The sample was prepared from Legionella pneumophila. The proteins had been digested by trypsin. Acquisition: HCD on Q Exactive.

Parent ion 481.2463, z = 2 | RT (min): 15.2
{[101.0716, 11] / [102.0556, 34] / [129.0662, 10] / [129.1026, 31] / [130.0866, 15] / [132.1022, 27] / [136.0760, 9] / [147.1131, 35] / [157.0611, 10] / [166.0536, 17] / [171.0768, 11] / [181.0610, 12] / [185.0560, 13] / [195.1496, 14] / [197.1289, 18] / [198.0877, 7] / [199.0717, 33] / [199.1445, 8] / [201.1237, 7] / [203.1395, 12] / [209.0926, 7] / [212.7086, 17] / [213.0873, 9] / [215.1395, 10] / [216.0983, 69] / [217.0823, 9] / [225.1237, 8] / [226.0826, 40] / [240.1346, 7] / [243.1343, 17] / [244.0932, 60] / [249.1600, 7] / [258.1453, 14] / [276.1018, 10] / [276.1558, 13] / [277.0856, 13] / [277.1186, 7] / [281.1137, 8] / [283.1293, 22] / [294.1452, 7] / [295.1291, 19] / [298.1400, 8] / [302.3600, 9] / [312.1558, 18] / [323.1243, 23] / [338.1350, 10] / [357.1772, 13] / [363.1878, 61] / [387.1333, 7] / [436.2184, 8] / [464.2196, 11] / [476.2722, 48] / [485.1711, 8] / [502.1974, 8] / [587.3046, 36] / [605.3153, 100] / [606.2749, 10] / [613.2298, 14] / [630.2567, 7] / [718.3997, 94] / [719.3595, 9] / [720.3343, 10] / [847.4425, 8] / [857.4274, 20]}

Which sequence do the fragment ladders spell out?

The uncharged mass of the precursor at m/z 481.2463 (2+) is 960.478 Da.

y series, reading in from the C-terminus, initial value water plus a proton (19.018):
y1 147.1131: +128.0953 = K
y2 276.1558: +129.0427 = E
y3 363.1878: +87.0320 = S
y4 476.2722: +113.0844 = L/I
y5 605.3153: +129.0431 = E
y6 718.3997: +113.0844 = L/I
y7 847.4425: +129.0428 = E
MH+ exceeds the last y ion by 114.04, corresponding to N

b series from the N-terminal end, starting value H+ (1.007):
b2 244.0932: +243.0859 = possibly D + Q, or E + N, or G + W
b3 357.1772: +113.0840 = L/I

Spectrum assigned to NEIELSEK (calc. 960.476 Da). The mass differences alone cannot distinguish L from I.

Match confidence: 0.99
Explained peaks: 147.11 y1; 276.16 y2; 363.19 y3; 476.27 y4; 605.32 y5; 718.40 y6; 847.44 y7; 244.09 b2; 357.18 b3; 129.10 y1-H2O; 130.09 y1-NH3; 258.15 y2-H2O; 587.30 y5-H2O; 226.08 b2-H2O; 216.10 a2; 199.07 internal-SE-H2O; 201.12 internal-LS; 215.14 internal-EI-CO; 217.08 internal-SE; 225.12 internal-EI-H2O; 243.13 internal-EI; 102.06 Imm-E